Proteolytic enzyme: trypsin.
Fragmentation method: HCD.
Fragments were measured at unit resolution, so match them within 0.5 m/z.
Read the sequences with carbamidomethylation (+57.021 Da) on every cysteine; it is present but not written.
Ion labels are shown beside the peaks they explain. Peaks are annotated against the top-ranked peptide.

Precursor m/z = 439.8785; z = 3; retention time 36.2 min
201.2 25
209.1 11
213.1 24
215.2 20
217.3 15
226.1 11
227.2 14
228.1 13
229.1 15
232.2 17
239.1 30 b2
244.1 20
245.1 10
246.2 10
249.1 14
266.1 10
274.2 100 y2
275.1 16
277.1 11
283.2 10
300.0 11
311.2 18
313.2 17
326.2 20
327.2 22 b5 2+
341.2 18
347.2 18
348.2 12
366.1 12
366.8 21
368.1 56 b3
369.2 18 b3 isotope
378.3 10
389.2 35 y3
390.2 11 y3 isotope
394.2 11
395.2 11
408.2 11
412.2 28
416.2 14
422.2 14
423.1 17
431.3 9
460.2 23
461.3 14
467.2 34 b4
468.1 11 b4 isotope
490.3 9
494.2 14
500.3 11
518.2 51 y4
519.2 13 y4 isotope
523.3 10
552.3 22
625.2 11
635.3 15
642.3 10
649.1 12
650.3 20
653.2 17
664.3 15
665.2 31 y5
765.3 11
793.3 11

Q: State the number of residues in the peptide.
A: Length: 10 residues.

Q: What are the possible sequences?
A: THEVWFEDVR
Posterior probability: 0.99
Not ruled out: none in contention

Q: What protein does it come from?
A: Putative sporulation-specific glycosylase YdhD (ydhD, O05495), residues 369 to 378.

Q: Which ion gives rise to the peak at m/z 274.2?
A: Assignment for m/z 274.2: y2, i.e. the last 2 residues (VR), charge 1+.

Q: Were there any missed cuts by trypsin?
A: There are none.